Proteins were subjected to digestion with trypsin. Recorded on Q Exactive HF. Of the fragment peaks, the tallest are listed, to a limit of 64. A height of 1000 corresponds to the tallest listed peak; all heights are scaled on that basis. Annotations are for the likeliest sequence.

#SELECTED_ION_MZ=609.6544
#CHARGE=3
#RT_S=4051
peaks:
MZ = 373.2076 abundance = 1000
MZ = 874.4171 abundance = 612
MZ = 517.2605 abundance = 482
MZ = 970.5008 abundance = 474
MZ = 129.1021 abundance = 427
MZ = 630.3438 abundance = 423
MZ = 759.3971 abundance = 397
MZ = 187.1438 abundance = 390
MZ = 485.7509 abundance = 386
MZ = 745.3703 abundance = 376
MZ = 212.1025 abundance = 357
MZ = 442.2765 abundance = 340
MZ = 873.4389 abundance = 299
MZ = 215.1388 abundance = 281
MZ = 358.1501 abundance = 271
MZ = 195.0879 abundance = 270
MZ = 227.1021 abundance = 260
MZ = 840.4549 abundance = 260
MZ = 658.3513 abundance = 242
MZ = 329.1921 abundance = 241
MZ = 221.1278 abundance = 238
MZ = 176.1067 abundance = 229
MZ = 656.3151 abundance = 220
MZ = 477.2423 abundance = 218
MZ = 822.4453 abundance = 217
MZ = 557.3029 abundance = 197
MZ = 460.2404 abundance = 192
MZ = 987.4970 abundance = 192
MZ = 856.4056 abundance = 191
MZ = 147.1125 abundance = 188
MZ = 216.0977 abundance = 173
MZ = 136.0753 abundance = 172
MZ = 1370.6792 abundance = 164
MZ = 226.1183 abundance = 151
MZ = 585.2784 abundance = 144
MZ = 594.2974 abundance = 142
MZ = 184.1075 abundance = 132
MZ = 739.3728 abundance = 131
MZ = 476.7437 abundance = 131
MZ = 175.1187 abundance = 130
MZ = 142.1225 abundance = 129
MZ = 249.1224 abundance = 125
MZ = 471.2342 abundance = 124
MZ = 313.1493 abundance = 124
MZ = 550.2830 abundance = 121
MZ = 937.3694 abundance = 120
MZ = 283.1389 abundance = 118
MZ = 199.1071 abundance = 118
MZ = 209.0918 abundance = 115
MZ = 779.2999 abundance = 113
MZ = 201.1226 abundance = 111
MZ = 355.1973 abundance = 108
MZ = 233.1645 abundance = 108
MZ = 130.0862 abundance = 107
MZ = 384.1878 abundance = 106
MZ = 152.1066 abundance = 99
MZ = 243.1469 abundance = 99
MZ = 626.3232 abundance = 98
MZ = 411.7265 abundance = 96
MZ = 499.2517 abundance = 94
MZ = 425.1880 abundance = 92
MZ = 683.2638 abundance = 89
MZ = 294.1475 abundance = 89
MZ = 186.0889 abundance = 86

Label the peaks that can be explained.
147.1125 y1 +K | 373.2076 y3 +PE | 460.2404 y4 +S | 517.2605 y5 +G | 630.3438 y6 +I | 745.3703 y7 +D | 874.4171 y8 +E | 987.4970 y9 +I | 1370.6792 y13 | 215.1388 b2 +LT | 840.4549 b8 | 129.1021 y1-H2O | 130.0862 y1-NH3 | 355.1973 y3-H2O | 499.2517 y5-H2O | 856.4056 y8-H2O | 822.4453 b8-H2O | 411.7265 b8-H2O++ | 187.1438 a2 | 283.1389 int(PNA) | 384.1878 int(PNAT)

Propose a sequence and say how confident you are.
  LTNKPNATIEDIGSPEK [very strong]
Likely also present: GHYLNATAGTC(cam)EEMM(ox)K, 3+, precursor 610.26. Ions: 195.0879 b2 | 294.1475 y2 | 358.1501 b3 | 425.1880 y3 | 471.2342 b4 | 585.2784 b5 | 656.3151 b6